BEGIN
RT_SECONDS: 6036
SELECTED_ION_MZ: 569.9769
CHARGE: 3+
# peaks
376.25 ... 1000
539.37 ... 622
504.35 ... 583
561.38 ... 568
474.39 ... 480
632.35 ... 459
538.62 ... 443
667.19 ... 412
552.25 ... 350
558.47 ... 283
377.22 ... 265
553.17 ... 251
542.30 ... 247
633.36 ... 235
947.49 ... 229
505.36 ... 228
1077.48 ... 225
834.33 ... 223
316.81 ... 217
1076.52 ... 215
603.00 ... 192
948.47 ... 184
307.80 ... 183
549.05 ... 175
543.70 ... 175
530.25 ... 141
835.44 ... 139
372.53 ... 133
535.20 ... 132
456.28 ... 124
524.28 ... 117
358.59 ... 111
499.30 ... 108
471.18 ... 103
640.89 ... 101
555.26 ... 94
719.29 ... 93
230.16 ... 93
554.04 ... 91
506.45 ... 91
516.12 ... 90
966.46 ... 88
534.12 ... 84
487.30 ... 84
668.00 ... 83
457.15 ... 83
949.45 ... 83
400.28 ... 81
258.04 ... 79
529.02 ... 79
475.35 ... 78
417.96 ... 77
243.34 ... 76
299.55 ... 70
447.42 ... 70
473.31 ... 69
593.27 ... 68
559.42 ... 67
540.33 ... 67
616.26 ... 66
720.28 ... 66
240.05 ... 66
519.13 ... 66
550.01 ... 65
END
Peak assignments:
376.25: y1 +K[+229.1629]
504.35: y2 +Q
519.13: b3 +[+229.1629]-DSS
719.29: b5 +LS
834.33: b6 +D
417.96: b6^2
947.49: b7 +L
474.39: b7^2
603.00: b9^2 +EQ
667.19: b10^2 +Q
487.30: y2-NH3
316.81: y3^2 or b4^2
538.62: b8^2 or y7^2
632.35: y3 or b4
1076.52: y7 or b8
377.22: y1 iso1
505.36: y2 iso1
835.44: b6 iso1
Best hit: [+229.1629]-DSSLSDLEQQK[+229.1629]
Estimated confidence: 99%
Chemical formula: C66[13C]8H124N16[15N]2O27
Precursor error: -0.2 ppm
Explained intensity: 45%
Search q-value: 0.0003
Source protein: Isoform 5 of Dystonin (Dst, Q91ZU6-5)
Position in protein: 1259-1269
Taxon: Mus musculus
Stretches of unproven order: D1-S3, L4-S5, E8-Q9

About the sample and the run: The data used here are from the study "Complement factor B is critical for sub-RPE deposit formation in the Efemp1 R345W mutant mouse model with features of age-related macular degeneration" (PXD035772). Species of origin: Mus musculus. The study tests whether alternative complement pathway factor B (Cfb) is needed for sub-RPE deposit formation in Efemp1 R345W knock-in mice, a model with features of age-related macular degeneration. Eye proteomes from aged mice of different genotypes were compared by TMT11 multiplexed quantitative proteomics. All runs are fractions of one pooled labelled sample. The enzyme used for digestion was trypsin. Instrument = Orbitrap Fusion Lumos; fragmentation = CID. Low-resolution MS/MS; allow 0.5 m/z on fragment masses.